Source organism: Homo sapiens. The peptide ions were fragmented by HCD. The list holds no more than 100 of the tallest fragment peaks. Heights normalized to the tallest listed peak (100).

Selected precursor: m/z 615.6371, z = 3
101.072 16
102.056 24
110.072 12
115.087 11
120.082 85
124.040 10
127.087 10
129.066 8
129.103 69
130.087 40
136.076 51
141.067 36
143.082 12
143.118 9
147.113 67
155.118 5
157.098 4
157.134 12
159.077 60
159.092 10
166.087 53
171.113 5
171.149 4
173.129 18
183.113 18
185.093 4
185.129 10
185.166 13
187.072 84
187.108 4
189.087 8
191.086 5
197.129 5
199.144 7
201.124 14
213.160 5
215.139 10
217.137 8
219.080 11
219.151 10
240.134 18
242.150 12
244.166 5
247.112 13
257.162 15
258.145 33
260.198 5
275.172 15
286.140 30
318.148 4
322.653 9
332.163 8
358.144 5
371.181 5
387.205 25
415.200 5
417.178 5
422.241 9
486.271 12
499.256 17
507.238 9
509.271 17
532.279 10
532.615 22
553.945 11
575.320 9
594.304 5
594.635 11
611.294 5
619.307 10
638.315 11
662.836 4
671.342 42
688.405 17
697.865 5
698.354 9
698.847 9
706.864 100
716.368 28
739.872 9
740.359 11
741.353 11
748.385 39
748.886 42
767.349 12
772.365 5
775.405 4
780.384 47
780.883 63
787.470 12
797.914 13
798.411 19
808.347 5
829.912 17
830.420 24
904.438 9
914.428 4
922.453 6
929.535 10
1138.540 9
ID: GEVM[+15.9949]AIGRTFEESFQK
ID confidence: 0.99
Mods: oxidation on M4
Chemical formula: C80H125N21O27S
Matched intensity: 58%
Bonds covered: 12 of 15
Source protein: Carbamoyl-phosphate synthase [ammonia], mitochondrial (CPS1, P31327)
Position in protein: 796-811
Taxon: Homo sapiens
Neutral mass: 1843.889 Da
Stretches of unproven order: G1-E2, I6-R8
Fragment annotation:
101.072,imm. Q
102.056,imm. E
120.082,imm. F
129.103,y1-H2O
130.087,y1-NH3
147.113,y1
159.077,a2
187.072,b2
242.150,int AIG
257.162,y2-H2O
258.145,a3
275.172,y2
286.140,b3
318.148,int VM[+15.9949]A
332.163,int M[+15.9949]AI
422.241,y3
509.271,y4
594.304,precursor-CH4SO(3+)
638.315,y5
662.836,y11-NH3(2+)
671.342,y11(2+)
697.865,y12-H2O(2+)
698.354,y12-NH3(2+)
706.864,y12(2+)
748.385,y13-CH4SO(2+)
748.886,y13-CH4SO(2+)+i
767.349,y6
780.384,y13(2+)
780.883,y13(2+)+i
797.914,y14-CH4SO(2+)
798.411,y14-CH4SO(2+)+i
829.912,y14(2+)
830.420,b8
914.428,y7